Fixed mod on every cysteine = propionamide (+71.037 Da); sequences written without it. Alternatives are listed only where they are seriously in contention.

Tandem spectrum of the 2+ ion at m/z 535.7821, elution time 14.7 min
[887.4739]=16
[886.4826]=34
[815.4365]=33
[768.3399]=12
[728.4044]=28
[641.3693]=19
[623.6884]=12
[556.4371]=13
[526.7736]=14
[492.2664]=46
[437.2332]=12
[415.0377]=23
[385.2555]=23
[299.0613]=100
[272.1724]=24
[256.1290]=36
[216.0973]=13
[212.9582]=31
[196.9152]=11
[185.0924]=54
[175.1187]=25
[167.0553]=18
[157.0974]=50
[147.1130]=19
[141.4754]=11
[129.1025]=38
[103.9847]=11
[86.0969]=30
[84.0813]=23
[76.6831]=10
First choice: SPASSQQPLR, 99%
Chemical formula: C44H75N15O16 | Theoretical neutral mass: 1069.5516 Da | Precursor mass error: -1.8 ppm | Bonds covered: 7 of 9
Fragment matches: 86.0969 is imm. L/I; 157.0974 is a2; 175.1187 is y1; 185.0924 is b2; 216.0973 is int. SQ; 256.1290 is b3; 385.2555 is y3; 492.2664 is y9++; 526.7736 is precursor-H2O++; 641.3693 is y5; 728.4044 is y6; 815.4365 is y7

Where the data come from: Sample source (organism): Bos taurus. The sample: strain: German Holstein; material: kidney cortex and medulla; medium: total mixed ration, 15% crude protein. Enzyme: trypsin. The experiment used Q Exactive HF as its mass spectrometer.